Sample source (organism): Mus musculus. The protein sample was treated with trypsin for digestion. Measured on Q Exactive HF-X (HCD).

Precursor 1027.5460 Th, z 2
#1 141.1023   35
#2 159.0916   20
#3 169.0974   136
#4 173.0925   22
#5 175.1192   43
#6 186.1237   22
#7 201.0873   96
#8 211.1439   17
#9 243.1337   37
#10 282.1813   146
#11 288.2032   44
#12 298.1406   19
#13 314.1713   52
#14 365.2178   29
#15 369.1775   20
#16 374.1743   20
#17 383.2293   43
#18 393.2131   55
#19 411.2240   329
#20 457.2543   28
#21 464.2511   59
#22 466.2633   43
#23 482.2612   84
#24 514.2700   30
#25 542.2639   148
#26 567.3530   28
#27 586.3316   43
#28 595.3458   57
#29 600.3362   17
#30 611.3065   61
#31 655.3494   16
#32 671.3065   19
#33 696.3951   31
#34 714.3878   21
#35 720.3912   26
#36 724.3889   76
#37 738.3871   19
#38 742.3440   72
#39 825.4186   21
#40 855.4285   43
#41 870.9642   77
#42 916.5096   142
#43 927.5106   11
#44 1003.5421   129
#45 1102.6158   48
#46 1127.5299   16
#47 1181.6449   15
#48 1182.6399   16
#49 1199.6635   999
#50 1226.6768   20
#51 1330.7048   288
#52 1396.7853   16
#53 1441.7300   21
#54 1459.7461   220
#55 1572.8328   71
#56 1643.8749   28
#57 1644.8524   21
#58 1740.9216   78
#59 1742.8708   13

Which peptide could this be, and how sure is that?
#1 EALPALEMPVSPVTTTEIR	99%

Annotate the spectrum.
141.1023  internal-PA-28
169.0974  internal-PA
173.0925  a2
175.1192  y1
201.0873  b2
211.1439  internal-LP
243.1337  internal-LE
282.1813  internal-ALP
288.2032  y2
314.1713  b3
374.1743  internal-LEM
383.2293  a4
393.2131  b4-18
411.2240  b4
464.2511  b5-18
482.2612  b5
542.2639  internal-PALEM
567.3530  a6
595.3458  b6
600.3362  y11^2+
696.3951  a7
720.3912  y6
724.3889  b7
855.4285  b8
870.9642  y16^2+
916.5096  y8
927.5106  y17^2+
1003.5421  y9
1102.6158  y10
1181.6449  y11-18
1182.6399  y11-17
1199.6635  y11
1330.7048  y12
1441.7300  y13-18
1459.7461  y13
1572.8328  y14
1643.8749  y15
1740.9216  y16

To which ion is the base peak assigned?
m/z: 1199.6635 | Ion: y11 | Description: the last 11 residues (PVSPVTTTEIR), charge 1+